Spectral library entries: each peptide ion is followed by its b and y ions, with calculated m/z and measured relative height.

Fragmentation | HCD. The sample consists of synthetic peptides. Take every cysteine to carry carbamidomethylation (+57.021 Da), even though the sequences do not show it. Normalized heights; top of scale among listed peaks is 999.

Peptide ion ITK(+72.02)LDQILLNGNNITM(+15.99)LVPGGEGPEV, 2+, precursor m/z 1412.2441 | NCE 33
215.1390|37(b2) 344.1816|120(y3) 401.2031|113(y4) 415.2551|63(b3)
528.3392|23(b4) 530.2457|22(y5) 587.2672|43(y6) 643.3661|23(b5)
644.2886|48(y7) 741.3414|999(y8) 771.4247|58(b6) 840.4098|39(y9)
884.5088|82(b7) 997.5928|46(b8) 1110.6769|15(b9)

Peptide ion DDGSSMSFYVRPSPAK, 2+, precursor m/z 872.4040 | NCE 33
147.1128|275(y1) 218.1499|323(y2) 231.0612|237(b2) 288.0826|303(b3)
315.2027|224(y3) 375.1147|93(b4) 499.2875|218(y5) 576.3140|88(y10 2+)
655.3886|315(y6) 680.2192|60(b7) 685.3503|117(y12 2+) 754.4570|182(y7)
757.3770|103(y14 2+) 917.5203|481(y8) 1064.5887|475(y9) 1151.6207|999(y10)
1245.5205|90(b11) 1282.6613|344(y11) 1369.6932|375(y12) 1429.6052|92(b13)
1526.6580|96(b14)

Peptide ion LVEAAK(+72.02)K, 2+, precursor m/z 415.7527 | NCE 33
147.1128|352(y1) 213.1598|469(b2) 342.2024|85(b3) 347.2289|425(y2)
359.2107|14(y6 2+) 413.2395|15(b4) 418.2660|306(y3) 489.3031|364(y4)
618.3457|999(y5) 717.4141|432(y6)

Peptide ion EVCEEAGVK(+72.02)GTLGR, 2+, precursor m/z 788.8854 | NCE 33
175.1190|999(y1) 229.1183|207(b2) 232.1404|115(y2) 345.2245|70(y3)
389.1489|76(b3) 503.2936|311(y5) 518.1915|95(b4) 703.4097|254(y6)
802.4781|67(y7) 859.4996|319(y8) 930.5367|252(y9) 1059.5793|156(y10)
1188.6219|78(y11)